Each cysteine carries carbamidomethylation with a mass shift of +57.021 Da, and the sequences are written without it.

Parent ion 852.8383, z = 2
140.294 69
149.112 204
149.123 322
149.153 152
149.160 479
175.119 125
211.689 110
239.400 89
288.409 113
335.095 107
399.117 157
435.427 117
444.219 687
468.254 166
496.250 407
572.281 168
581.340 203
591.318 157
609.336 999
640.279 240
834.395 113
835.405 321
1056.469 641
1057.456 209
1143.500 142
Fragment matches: y1 +R at 175.12, y4 +PGD at 444.22, y5 +Q at 572.28, y10 at 1056.47, y11 +S at 1143.50, b4 at 399.12
Assignment: (pyro)-QDGDYSPDNSAQPGDR [highly likely, 90%]
Calculated mass: 1703.6659 Da
Precursor mass error: -2.3 ppm
Share of listed intensity explained: 30%
Protein: 2-oxoadipate dehydrogenase complex component E1 (DHTKD1, Q96HY7)
Protein positions: 309-324
Protein's organism: Homo sapiens
Neutral mass: 1703.662 Da

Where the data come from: Taxon: Homo sapiens. Sample details: material: retinal pigment epithelium, organelle-enriched fraction; clinical group: early AMD (Minnesota Grading System stage 2). Digestion of the proteins employed trypsin. Data acquired on Orbitrap Fusion Lumos.